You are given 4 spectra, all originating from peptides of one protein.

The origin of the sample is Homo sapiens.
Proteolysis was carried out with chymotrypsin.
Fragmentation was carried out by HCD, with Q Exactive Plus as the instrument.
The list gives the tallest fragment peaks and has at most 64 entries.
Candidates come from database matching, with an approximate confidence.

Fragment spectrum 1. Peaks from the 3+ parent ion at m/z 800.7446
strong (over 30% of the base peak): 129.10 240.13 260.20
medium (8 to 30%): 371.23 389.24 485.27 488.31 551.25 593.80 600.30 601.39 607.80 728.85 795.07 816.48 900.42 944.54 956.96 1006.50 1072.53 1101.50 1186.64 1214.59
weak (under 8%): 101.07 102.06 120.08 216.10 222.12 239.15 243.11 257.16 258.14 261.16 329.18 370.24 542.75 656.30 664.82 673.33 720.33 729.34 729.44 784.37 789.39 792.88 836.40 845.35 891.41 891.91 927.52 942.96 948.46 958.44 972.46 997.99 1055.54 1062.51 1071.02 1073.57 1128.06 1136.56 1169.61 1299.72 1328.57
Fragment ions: 260.20 = y2 | 389.24 = y3 | 488.31 = y4 | 601.39 = y5 | 729.44 = y6 | 816.48 = y7 | 944.54 = y8 | 1186.64 = y10 | 1299.72 = y11 | 1072.53 = y18++ | 1136.56 = y19++ | 257.16 = b2 | 370.24 = b3 | 485.27 = b4 | 600.30 = b5 | 972.46 = b8 | 1101.50 = b9 | 551.25 = b9++ | 1214.59 = b10 | 607.80 = b10++ | 664.82 = b11++ | 728.85 = b12++ | 792.88 = b13++ | 836.40 = b14++ | 900.42 = b15++ | 956.96 = b16++ | 1006.50 = b17++ | 1071.02 = b18++ | 371.23 = y3-H2O | 927.52 = y8-NH3 | 1169.61 = y10-NH3 | 1128.06 = y19-NH3++ | 239.15 = b2-H2O | 240.13 = b2-NH3 | 120.08 = b2-H2O++ | 656.30 = b11-NH3++ | 720.33 = b12-NH3++ | 784.37 = b13-NH3++ | 891.41 = b15-H2O++ | 891.91 = b15-NH3++ | 948.46 = b16-NH3++ | 997.99 = b17-NH3++ | 1062.51 = b18-NH3++ | 795.07 = p-NH3+++ | 216.10 = QS internal | 243.11 = NQ internal | 258.14 = EK internal | 329.18 = SQL internal | 101.07 = imm(Q) | 102.06 = imm(E)
Best candidate: KQLDDKDEEINQQSQLVEKL
Estimated confidence: high, 99%

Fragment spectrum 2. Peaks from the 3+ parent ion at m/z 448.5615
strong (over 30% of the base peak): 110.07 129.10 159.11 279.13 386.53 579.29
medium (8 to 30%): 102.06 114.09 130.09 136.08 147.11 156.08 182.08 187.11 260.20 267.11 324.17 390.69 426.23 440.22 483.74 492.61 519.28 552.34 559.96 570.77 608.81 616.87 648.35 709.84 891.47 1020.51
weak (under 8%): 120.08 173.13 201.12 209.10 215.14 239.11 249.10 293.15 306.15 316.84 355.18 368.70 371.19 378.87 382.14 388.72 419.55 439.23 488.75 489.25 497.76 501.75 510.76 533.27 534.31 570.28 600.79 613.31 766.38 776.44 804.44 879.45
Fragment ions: 182.08 = y1 | 279.13 = y2 | 534.31 = y4 | 648.35 = y5 | 776.44 = y6 | 388.72 = y6++ | 891.47 = y7 | 1020.51 = y8 | 510.76 = y8++ | 579.29 = y9++ | 386.53 = y9+++ | 419.55 = y10+++ | 187.11 = b2 | 324.17 = b3 | 483.74 = b8++ | 533.27 = b9++ | 501.75 = y8-H2O++ | 570.28 = y9-H2O++ | 570.77 = y9-NH3++ | 306.15 = b3-H2O | 159.11 = a2 | 239.11 = HE-CO internal | 249.10 = HE-H2O internal | 267.11 = HE internal | 382.14 = HED internal | 102.06 = imm(E) | 110.07 = imm(H) | 136.08 = imm(Y)
Best candidate: SVHEDKNRVPY
Estimated confidence: high, 99%

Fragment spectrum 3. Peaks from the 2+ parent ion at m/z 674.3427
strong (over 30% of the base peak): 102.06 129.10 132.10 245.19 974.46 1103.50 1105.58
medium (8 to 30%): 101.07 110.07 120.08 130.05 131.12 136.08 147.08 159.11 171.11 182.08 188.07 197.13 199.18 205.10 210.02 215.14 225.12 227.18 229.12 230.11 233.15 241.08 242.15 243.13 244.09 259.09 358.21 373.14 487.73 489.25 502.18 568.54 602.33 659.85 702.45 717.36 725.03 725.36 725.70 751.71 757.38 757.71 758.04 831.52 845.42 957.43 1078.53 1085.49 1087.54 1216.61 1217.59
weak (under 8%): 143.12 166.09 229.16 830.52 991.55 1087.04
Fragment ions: 132.10 = y1 | 245.19 = y2 | 358.21 = b3 | 489.25 = b4 | 602.33 = b5 | 717.36 = b6 | 845.42 = b7 | 974.46 = b8 | 487.73 = b8++ | 1103.50 = b9 | 227.18 = y2-H2O | 957.43 = b8-NH3 | 1085.49 = b9-H2O | 373.14 = DQE internal | 502.18 = DQEE internal | 101.07 = imm(Q) | 102.06 = imm(E)
Best candidate: KTQMLDQEELL
Estimated confidence: high, 99%

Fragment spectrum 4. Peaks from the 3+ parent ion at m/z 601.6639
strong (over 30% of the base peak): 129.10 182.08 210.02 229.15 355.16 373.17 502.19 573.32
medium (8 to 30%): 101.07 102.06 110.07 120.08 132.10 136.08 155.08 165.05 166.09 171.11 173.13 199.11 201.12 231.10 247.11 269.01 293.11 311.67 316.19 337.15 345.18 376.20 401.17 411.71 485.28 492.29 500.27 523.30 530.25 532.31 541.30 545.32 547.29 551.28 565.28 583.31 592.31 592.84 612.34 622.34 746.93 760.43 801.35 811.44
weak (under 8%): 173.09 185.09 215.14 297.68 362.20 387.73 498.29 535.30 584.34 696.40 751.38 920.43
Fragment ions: 182.08 = y1 | 485.28 = b4 | 622.34 = b5 | 311.67 = b5++ | 751.38 = b6 | 376.20 = b6++ | 411.71 = b7++ | 532.31 = b9++ | 696.40 = b12++ | 746.93 = b13++ | 811.44 = b14++ | 293.11 = y2-H2O | 523.30 = b9-H2O++ | 101.07 = imm(Q) | 102.06 = imm(E) | 110.07 = imm(H) | 136.08 = imm(Y)
Best candidate: RISQHEAKIKSLTEY
Estimated confidence: high, 99%

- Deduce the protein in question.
  Kinesin-1 heavy chain (KIF5B, P33176).

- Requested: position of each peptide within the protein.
  SVHEDKNRVPY (154-164), KQLDDKDEEINQQSQLVEKL (430-449), KTQMLDQEELL (450-460), RISQHEAKIKSLTEY (635-649).

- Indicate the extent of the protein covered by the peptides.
  covered=57; length=963 residues; coverage=6%